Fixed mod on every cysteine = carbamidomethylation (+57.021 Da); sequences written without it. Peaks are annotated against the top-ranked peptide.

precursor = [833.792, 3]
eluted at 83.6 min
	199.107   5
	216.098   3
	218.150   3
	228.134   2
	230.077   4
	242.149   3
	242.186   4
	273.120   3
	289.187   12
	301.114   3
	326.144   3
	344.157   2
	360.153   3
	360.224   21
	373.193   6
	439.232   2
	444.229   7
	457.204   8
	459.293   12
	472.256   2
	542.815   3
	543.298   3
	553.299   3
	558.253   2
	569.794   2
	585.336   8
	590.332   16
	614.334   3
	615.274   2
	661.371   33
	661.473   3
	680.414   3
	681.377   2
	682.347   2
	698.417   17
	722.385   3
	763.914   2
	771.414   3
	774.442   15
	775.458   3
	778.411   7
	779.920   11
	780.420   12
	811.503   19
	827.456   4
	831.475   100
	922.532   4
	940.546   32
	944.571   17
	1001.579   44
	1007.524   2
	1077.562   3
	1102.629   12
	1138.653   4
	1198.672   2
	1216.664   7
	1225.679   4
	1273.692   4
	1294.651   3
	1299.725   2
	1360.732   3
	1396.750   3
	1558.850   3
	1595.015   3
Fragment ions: {"218.15": "y2 +AK", "289.19": "y3 +A", "360.22": "y4 +A", "459.29": "y5 +V", "590.33": "y6 +M", "661.37": "y7 +A", "831.48": "y9 +GL", "1001.58": "y11 +GI", "1102.63": "y12 +T", "1216.66": "y13 +N", "1273.69": "y14 +G", "1360.73": "y15 +S", "779.92": "y17²⁺ +PT", "242.19": "b2 +LK", "585.34": "b6", "698.42": "b7 +I", "811.50": "b8 +I", "940.55": "b9 +E", "1138.65": "b11 +PT", "1225.68": "b12 +S", "1396.75": "b14 +GN", "542.82": "y12-H2O²⁺", "1198.67": "y13-H2O", "722.39": "y16-H2O²⁺", "680.41": "b7-H2O", "922.53": "b9-H2O", "827.46": "prec-H2O³⁺", "199.11": "internal PT", "216.10": "internal NT", "228.13": "internal GIG", "242.15": "internal GLA", "273.12": "internal GNT", "344.16": "internal AGNT", "360.15": "internal TSGN", "373.19": "internal GLAM", "457.20": "internal PTSGN", "558.25": "internal PTSGNT", "780.42": "y17²⁺ 13C"}
Assignment: LKAGNTIIEPTSGNTGIGLAMVAAAK via the M+1 peak 90%
Modified residues: none | Elemental formula: C108H188N30O35S | Calculated mass: 2497.3574 Da | Explained intensity: 81% | Observed mass: 2498.354 Da (M+1 peak) | Residues the ladder does not order: L1-K2, A3-T6, P10-T11, G16-I17, G18-L19, A25-K26

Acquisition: The study's record names Escherichia coli and Bacillus subtilis subsp. subtilis 6051-HGW. The sample: strain: ATCC 6051; material: cells; medium: Bacillus minimal medium with glucose; treatment: glucose-2-13C labeling; dose: 0% 13C2 glucose (natural abundance). The digestion used trypsin. The spectra come from Q Exactive Plus, and fragmentation was by HCD.